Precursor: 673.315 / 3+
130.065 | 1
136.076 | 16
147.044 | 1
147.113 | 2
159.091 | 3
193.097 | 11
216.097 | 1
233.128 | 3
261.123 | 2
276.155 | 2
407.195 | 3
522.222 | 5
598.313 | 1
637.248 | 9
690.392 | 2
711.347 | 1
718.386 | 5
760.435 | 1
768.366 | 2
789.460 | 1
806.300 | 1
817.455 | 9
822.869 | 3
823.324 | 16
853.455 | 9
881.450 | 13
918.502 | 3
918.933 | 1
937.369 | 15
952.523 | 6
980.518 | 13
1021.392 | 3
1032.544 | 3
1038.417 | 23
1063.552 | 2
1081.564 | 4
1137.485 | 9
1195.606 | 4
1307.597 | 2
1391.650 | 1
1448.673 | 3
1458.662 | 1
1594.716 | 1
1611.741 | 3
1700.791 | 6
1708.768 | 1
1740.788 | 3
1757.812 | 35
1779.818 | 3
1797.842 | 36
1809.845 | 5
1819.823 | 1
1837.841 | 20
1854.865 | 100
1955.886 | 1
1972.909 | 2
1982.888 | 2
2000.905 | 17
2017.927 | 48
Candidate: YPIE(cam)HGIITNWDDMEK - 0.60; YPIEH(cam)GIITNWDDMEK - 0.20
Fragment matches under the best match: 136.076 Imm-Y, 147.113 y1, 159.091 Imm-W, 216.097 int. TN, 233.128 a2, 261.123 b2, 276.155 y2, 407.195 y3, 522.222 y4, 598.313 b10++, 637.248 y5, 806.300 y6-NH3, 822.869 y13++, 823.324 y6, 918.933 y15-H2O++, 937.369 y7, 952.523 a8, 980.518 b8, 1021.392 y8-NH3, 1038.417 y8, 1063.552 b9-H2O, 1081.564 b9, 1195.606 b10, 1458.662 y12, 1594.716 b13-NH3, 1611.741 b13, 1740.788 y14-NH3, 1757.812 y14, 1837.841 y15-NH3, 1854.865 y15, 2017.927 p

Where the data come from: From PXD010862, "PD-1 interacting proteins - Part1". Sample origin: Mus musculus. Conditions of this sample: material: CD4+ effector T cells; extract: Strep-Tactin affinity purification of PD-1 complexes. Digest: trypsin. Run on Orbitrap Fusion Lumos. Processing: isotope clusters collapsed and converted to charge 1; other peaks left as measured.